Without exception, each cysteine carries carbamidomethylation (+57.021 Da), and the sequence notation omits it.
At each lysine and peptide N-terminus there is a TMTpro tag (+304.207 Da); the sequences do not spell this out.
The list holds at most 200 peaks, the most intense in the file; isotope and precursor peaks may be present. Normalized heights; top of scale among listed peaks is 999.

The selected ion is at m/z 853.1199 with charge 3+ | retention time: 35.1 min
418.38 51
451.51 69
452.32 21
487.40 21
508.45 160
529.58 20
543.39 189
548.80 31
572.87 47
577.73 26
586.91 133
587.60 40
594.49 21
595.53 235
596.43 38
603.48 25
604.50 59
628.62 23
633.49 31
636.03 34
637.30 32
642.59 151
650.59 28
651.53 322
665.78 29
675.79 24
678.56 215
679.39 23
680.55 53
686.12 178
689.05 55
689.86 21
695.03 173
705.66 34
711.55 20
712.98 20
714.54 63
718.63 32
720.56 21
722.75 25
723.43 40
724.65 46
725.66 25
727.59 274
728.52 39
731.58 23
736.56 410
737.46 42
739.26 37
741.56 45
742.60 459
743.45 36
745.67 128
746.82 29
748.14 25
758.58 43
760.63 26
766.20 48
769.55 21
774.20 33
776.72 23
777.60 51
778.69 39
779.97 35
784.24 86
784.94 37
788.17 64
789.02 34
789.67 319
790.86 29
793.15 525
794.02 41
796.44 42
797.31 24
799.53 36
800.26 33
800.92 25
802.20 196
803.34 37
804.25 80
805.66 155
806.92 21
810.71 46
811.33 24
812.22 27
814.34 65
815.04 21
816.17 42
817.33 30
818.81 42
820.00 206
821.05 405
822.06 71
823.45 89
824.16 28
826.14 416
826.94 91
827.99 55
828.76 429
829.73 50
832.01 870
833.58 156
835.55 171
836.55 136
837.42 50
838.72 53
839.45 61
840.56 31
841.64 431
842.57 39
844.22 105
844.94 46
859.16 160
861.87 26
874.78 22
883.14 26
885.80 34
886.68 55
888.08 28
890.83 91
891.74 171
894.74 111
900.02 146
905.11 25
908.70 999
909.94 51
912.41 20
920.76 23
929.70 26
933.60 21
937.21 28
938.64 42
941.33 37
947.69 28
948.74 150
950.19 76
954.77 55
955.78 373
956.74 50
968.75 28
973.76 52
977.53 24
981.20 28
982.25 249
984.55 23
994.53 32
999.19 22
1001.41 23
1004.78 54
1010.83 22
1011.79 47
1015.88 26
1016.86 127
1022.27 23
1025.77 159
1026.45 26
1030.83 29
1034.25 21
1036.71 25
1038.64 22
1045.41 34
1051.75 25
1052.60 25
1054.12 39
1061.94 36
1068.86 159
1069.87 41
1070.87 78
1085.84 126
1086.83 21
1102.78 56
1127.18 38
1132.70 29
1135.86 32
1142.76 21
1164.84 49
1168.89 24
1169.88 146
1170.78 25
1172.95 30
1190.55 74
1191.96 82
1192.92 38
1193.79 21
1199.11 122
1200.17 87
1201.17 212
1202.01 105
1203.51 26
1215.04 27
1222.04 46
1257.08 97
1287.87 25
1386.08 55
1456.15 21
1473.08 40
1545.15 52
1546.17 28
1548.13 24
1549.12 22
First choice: ISVTNEHSESTLNVM(ox)SGK
Certainty: 0.99
Monoisotopic mass: 2556.3351 Da
Backbone bonds with an ion: 15 of 17
Protein: Phosphatidylinositol 4-kinase alpha (PI4KA, P42356)
Protein's organism: Homo sapiens
Precursor neutral mass: 2556.338 Da
Fragment matches: 908.70 (b14^2) | 793.15 (b12-H2O^2) | 742.60 (y4) | 841.64 (y5) | 736.56 (b11-H2O^2 or y11^2) | 955.78 (y6) | 651.53 (b9^2) | 982.25 (b15^2) | 595.53 (y3) | 802.20 (b12^2) | 543.39 (b7^2) | 686.12 (b10-H2O^2) | 695.03 (b10^2) | 508.45 (y2) | 859.16 (b13^2) | 1068.86 (y7) | 1025.77 (b16^2) | 805.66 (y12^2) | 642.59 (b9-H2O^2) | 948.74 (b6) | 1169.88 (y8) | 586.91 (b8^2) | 745.67 (b11^2) | 1016.86 (b16-H2O^2) | 1085.84 (b7) | 451.51 (y1) | 604.50 (b3) | 418.38 (b1) | 956.74 (y6 iso1) | 1069.87 (y7 iso1) | 842.57 (y5 iso1) | 596.43 (y3 iso1) | 743.45 (y4 iso1) | 705.66 (b4) | 1170.78 (y8 iso1) | 1086.83 (b7 iso1) | 452.32 (y1 iso1)

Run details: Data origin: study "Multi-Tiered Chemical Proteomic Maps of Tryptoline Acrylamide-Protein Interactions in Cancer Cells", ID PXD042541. The biological material was derived from Homo sapiens. enzyme=trypsin. Fragmentation was carried out by CID. The fragment scans are low resolution (about ±0.5 m/z).